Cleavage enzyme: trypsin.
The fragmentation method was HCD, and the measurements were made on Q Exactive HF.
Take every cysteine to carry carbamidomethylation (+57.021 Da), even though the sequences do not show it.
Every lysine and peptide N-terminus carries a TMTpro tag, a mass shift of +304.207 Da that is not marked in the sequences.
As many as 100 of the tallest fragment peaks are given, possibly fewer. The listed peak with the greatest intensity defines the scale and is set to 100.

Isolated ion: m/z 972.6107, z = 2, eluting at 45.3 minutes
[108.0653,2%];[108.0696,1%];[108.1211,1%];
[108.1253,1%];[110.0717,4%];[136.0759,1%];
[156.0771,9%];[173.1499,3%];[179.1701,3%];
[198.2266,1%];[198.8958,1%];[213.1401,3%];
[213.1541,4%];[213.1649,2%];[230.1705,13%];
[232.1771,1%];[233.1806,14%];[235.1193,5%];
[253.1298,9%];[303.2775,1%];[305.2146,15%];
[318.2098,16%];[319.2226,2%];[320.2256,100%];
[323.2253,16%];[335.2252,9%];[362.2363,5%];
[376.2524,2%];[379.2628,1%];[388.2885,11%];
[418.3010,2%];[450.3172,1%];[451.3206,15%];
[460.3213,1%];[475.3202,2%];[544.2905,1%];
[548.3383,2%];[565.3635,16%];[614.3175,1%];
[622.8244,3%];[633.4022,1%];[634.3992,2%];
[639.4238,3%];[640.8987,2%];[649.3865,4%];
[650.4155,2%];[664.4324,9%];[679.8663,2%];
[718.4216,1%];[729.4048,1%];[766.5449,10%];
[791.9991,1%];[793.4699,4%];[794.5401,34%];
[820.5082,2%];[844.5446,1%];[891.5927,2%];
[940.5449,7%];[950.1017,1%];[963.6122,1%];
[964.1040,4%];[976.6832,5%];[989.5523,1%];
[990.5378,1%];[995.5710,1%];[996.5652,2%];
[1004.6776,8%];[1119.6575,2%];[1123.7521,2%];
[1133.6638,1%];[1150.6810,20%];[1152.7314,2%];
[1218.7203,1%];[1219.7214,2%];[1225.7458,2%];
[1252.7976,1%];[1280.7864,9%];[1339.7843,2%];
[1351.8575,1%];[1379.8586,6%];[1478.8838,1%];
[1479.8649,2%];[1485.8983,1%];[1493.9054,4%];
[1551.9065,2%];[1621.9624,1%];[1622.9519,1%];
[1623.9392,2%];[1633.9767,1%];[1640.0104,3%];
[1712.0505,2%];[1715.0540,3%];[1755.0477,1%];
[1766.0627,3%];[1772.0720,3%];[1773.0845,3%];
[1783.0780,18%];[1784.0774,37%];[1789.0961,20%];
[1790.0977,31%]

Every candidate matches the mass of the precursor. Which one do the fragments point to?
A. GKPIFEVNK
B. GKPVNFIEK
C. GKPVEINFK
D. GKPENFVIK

A (GKPIFEVNK).

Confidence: 99%
Ions assigned:
451.3206 y1+
565.3635 y2+
664.4324 y3+
793.4699 y4+
940.5449 y5+
1150.6810 y7+
791.9991 y8++
362.2363 b1+
794.5401 b2+
891.5927 b3+
1004.6776 b4+
1280.7864 b6+
640.8987 b6++
1379.8586 b7+
1493.9054 b8+
548.3383 y2-NH3+
1133.6638 y7-NH3+
766.5449 a2+
976.6832 a4+
1252.7976 a6+
1351.8575 a7+
963.6122 precursor-H2O++
964.1040 precursor-NH3++
305.2146 whole tag